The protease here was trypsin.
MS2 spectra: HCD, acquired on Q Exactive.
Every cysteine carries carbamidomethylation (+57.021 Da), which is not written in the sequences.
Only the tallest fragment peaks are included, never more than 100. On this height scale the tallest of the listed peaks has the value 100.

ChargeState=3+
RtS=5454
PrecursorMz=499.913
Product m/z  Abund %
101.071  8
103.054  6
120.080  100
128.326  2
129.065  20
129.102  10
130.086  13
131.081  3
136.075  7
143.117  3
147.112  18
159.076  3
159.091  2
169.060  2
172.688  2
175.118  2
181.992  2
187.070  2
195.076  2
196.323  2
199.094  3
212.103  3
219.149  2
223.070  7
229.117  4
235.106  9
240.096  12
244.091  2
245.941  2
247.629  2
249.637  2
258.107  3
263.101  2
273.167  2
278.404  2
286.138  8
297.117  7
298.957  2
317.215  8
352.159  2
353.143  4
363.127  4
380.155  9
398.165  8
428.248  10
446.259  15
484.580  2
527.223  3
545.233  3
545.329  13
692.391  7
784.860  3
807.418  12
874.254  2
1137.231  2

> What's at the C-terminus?
Lysine [K].

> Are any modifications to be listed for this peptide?
No.

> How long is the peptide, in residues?
13 residues long.

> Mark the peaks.
- 147.112: y1 +K
- 317.215: y3 +GL
- 446.259: y4 +E
- 545.329: y5 +V
- 273.167: y5(2+)
- 692.391: y6 +F
- 807.418: y7 +D
- 258.107: b2 +EQ
- 129.102: y1-H2O
- 130.086: y1-NH3
- 428.248: y4-H2O
- 240.096: b2-H2O
- 297.117: b3-H2O
- 398.165: b4-H2O
- 545.233: b5-H2O
- 131.081: internal GT-CO
- 159.076: internal GT
- 169.060: internal EG-H2O
- 187.070: internal EG
- 229.117: internal VE
- 235.106: internal DF-CO
- 244.091: internal QD
- 263.101: internal DF
- 286.138: internal VEG
- 101.071: imm(Q)
- 120.080: imm(F)

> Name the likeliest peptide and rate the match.
EQGTFQDFVEGLK
Conf.: confident, 99%
Other candidates: none found

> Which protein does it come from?
BMA-MLC-3 (bma-mlc-3, A0A0I9N6H9), residues 76 to 88.